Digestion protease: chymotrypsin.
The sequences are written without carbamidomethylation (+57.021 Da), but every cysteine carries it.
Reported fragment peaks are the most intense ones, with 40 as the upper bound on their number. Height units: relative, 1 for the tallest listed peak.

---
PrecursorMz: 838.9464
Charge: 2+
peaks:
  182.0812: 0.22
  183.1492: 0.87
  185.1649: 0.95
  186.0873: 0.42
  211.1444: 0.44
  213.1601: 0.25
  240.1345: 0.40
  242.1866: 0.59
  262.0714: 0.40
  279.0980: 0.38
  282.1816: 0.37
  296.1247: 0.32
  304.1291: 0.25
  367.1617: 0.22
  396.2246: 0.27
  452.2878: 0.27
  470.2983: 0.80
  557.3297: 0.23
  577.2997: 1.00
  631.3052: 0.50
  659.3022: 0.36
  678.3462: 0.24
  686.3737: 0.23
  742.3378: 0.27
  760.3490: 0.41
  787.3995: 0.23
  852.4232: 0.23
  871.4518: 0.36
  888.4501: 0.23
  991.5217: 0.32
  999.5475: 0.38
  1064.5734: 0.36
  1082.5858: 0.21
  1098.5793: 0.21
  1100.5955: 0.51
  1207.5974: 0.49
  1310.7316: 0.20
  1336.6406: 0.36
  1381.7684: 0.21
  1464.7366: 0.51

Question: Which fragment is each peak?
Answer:
182.0812	y1
296.1247	y2
367.1617	y3
577.2997	y5
678.3462	y6
991.5217	y10
1207.5974	y12
1336.6406	y13
1464.7366	y14
213.1601	b2
470.2983	b4
557.3297	b5
686.3737	b6
871.4518	b9
999.5475	b10
1100.5955	b11
1310.7316	b13
1381.7684	b14
279.0980	y2-NH3
452.2878	b4-H2O
1082.5858	b11-H2O
185.1649	a2
183.1492	int(PI-CO)
186.0873	int(AN)
211.1444	int(PI)
242.1866	int(LK)
282.1816	int(PIA)
396.2246	int(PIAN)

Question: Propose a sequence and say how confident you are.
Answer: VLKESEGGAKTPIANY (prob. 99%)